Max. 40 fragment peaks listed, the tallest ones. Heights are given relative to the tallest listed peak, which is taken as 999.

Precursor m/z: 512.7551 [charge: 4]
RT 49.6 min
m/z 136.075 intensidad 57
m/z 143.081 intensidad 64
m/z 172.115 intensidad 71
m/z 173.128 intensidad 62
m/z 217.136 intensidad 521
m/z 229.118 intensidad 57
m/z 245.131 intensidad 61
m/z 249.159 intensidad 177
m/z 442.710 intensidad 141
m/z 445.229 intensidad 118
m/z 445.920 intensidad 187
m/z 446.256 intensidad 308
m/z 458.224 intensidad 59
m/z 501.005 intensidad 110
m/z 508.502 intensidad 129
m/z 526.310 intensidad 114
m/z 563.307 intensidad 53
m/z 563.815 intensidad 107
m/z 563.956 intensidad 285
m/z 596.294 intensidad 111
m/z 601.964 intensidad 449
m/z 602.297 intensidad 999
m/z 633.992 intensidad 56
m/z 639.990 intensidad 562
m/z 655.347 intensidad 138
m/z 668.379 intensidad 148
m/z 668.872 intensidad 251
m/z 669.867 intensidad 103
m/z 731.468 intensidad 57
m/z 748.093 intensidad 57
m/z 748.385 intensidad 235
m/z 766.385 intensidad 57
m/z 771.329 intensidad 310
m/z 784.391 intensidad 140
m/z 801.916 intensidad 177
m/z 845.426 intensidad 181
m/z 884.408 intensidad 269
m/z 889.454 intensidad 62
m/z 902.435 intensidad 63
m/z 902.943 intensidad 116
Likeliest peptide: MLDSALRFQAMEETHLR
Certainty: probable
Lower-ranked matches: none in contention
Formula: C87H142N26O27S2
Monoisotopic mass: 2046.9979 Da
Precursor mass error: -3.2 ppm
Explained intensity: 26%
Organism: Homo sapiens
Precursor neutral mass: 2046.991 Da
Residues whose order the peaks leave open: M1-L2, D3-A10, T14-R17
Ions assigned: {"217.136": "a2", "245.131": "b2", "458.224": "y7^2", "508.502": "precursor-NH3^4", "526.310": "y4", "601.964": "y15^3", "655.347": "y5", "766.385": "y6-H2O", "784.391": "y6", "902.435": "y15^2", "902.943": "y15^2 isotope"}

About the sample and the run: Material from Homo sapiens was analysed. Protein digestion was performed with trypsin. Peptide fragmentation: HCD.